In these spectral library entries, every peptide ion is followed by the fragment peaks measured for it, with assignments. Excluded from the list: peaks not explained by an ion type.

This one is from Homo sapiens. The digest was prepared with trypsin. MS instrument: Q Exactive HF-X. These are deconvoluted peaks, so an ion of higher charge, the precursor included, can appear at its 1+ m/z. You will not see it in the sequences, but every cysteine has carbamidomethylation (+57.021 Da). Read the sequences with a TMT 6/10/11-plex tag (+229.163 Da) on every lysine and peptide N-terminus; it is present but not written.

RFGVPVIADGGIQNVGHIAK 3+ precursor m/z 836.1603
101.071: I = 0.10 "imm(Q)"
110.071: I = 0.51 "imm(H)"
120.081: I = 0.10 "imm(F)"
167.093: I = 0.09 "int. GH-CO"
195.088: I = 0.18 "int. GH"
223.156: I = 0.10 "int. HI-CO"
230.171: I = 0.67 "tag ion"
243.109: I = 0.08 "int. QN"
251.151: I = 0.07 "int. HI"
376.277: I = 0.41 "y1"
447.314: I = 1.00 "y2"
560.398: I = 0.56 "y3"
661.437: I = 0.08 "a4"
672.406: I = 0.13 "b4-NH3"
689.432: I = 0.13 "b4"
697.458: I = 0.33 "y4"
754.479: I = 0.57 "y5"
770.447: I = 0.16 "b13²⁺"
786.484: I = 0.11 "b5"
853.548: I = 0.12 "y6"
857.558: I = 0.17 "a6"
885.553: I = 0.22 "b6"
967.590: I = 0.13 "y7"
970.643: I = 0.09 "a7"
998.637: I = 0.23 "b7"
1069.675: I = 0.13 "b8"
1078.624: I = 0.11 "y8-NH3"
1184.702: I = 0.68 "b9"
1241.722: I = 0.17 "b10"
1270.752: I = 0.07 "a11"
1298.745: I = 0.67 "b11"
1322.774: I = 0.07 "y11"
1383.833: I = 0.26 "a12"
1411.829: I = 0.21 "b12"
1653.931: I = 0.31 "b14"
1810.022: I = 0.10 "b16"
1919.088: I = 0.08 "a17"
1947.079: I = 0.07 "b17"
2506.476: I = 0.14 "precursor"
Assignment confidence: 99%

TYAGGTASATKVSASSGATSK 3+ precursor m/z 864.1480
230.171: I = 1.00 "tag ion"
331.219: I = 0.33 "b1"
376.277: I = 0.19 "y1"
463.309: I = 0.14 "y2"
494.282: I = 0.18 "b2"
564.358: I = 0.18 "y3"
565.320: I = 0.17 "b3"
692.417: I = 0.17 "y5"
779.445: I = 0.08 "y6"
780.410: I = 0.07 "b6"
851.449: I = 0.05 "b7"
853.980: I = 0.05 "b14-H2O²⁺"
866.482: I = 0.16 "y7"
906.019: I = 0.13 "y15²⁺"
937.517: I = 0.16 "y8"
1009.521: I = 0.06 "b9"
1013.565: I = 0.17 "y18²⁺"
1024.551: I = 0.33 "y9"
1123.616: I = 0.16 "y10"
1467.825: I = 0.38 "b11"
1566.895: I = 0.27 "b12"
2260.218: I = 0.20 "y20"
Assignment confidence: 99%

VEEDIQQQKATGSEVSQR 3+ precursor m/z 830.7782
101.071: I = 0.03 "imm(Q)"
112.087: I = 0.02 "imm(R-NH3)"
158.093: I = 0.02 "y1-NH3"
175.119: I = 0.14 "y1"
216.099: I = 0.02 "int. SQ"
230.171: I = 0.33 "tag ion"
286.152: I = 0.02 "y2-NH3"
301.245: I = 0.06 "a1"
303.178: I = 0.02 "y2"
329.240: I = 0.08 "b1"
373.185: I = 0.02 "y3-NH3"
390.211: I = 0.04 "y3"
458.283: I = 0.05 "b2"
489.279: I = 0.07 "y4"
587.325: I = 0.04 "b3"
702.353: I = 0.24 "b4"
762.377: I = 0.04 "y7"
863.425: I = 0.06 "y8"
934.462: I = 0.08 "y9"
943.497: I = 0.07 "b6"
1071.553: I = 0.03 "b7"
1199.613: I = 0.02 "b8"
1291.720: I = 0.05 "y10"
1402.755: I = 0.02 "y11-NH3"
1419.779: I = 0.04 "y11"
1528.881: I = 0.03 "a9"
1547.837: I = 0.04 "y12"
1556.875: I = 0.08 "b9"
1627.910: I = 0.04 "b10"
1675.896: I = 0.04 "y13"
1728.962: I = 0.02 "b11"
1788.982: I = 0.13 "y14"
1873.017: I = 0.02 "b13"
1904.010: I = 0.03 "y15"
1974.062: I = 0.03 "a14"
1985.037: I = 0.02 "b14-NH3"
2002.057: I = 0.09 "b14"
2033.054: I = 0.03 "y16"
2101.125: I = 0.03 "b15"
2145.080: I = 0.02 "y17-NH3"
2162.096: I = 0.07 "y17"
2170.145: I = 0.01 "b16-H2O"
2299.180: I = 0.01 "b17-NH3"
2490.328: I = 1.00 "precursor"
Assignment confidence: 99%

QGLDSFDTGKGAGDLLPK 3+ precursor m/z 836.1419
101.071: I = 0.03 "imm(Q)"
120.081: I = 0.06 "imm(F)"
230.171: I = 1.00 "tag ion"
330.234: I = 0.08 "a1"
358.229: I = 0.13 "b1"
376.276: I = 0.26 "y1"
415.251: I = 0.06 "b2"
473.329: I = 0.66 "y2"
500.340: I = 0.03 "a3"
528.335: I = 0.05 "b3"
586.414: I = 0.05 "y3"
643.363: I = 0.20 "b4"
699.498: I = 0.09 "y4"
730.394: I = 0.04 "b5"
877.463: I = 0.03 "b6"
992.491: I = 0.12 "b7"
999.608: I = 0.04 "y8"
1479.823: I = 0.03 "a10"
1507.816: I = 0.04 "b10"
1514.935: I = 0.12 "y11"
1807.927: I = 0.30 "b14"
1864.065: I = 0.06 "y14"
1921.011: I = 0.08 "b15"
2149.197: I = 0.03 "y17"
2506.419: I = 0.64 "precursor"
Assignment confidence: 99%